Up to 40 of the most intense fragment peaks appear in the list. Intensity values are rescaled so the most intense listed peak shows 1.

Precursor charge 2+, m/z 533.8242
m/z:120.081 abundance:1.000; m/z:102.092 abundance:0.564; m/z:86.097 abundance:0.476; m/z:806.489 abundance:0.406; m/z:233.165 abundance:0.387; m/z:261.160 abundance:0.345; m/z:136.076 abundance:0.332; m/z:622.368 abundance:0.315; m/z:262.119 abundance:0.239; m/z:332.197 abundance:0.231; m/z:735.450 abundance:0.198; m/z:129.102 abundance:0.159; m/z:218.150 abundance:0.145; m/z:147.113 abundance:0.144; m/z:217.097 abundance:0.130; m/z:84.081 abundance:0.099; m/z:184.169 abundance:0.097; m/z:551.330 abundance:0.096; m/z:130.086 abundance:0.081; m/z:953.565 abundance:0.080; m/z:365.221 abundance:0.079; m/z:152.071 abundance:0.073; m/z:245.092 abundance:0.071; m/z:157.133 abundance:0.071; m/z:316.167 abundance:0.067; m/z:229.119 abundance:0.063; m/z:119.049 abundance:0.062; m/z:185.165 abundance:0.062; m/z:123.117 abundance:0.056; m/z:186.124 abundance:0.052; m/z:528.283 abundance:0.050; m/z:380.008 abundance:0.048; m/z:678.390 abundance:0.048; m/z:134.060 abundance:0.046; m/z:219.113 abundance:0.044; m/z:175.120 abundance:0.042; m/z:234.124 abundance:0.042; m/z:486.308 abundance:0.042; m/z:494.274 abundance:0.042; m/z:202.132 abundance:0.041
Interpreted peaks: 84.081 Imm-K-NH3, 86.097 Imm-L/I, 120.081 Imm-F, 129.102 y1-H2O, 130.086 y1-NH3, 147.113 y1, 219.113 internal FA, 233.165 a2, 261.160 b2, 332.197 b3, 551.330 y4, 622.368 y5, 735.450 y6, 806.489 y7, 953.565 y8
ID: IFAIAFTRK
Match confidence: 0.99
Chemical formula: C52H83N13O11 | Calculated mass: 1065.6335 Da | Precursor error: +0.3 ppm | Backbone bonds with an ion: 6 of 8

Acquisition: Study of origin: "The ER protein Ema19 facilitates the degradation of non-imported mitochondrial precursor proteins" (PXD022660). Organisms in this study: Chlamydomonas reinhardtii and Saccharomyces cerevisiae. Enzymatic digestion was performed using trypsin. Instrument used: Q Exactive HF. Fragment peaks have been charge-reduced to 1+ wherever their charge could be determined.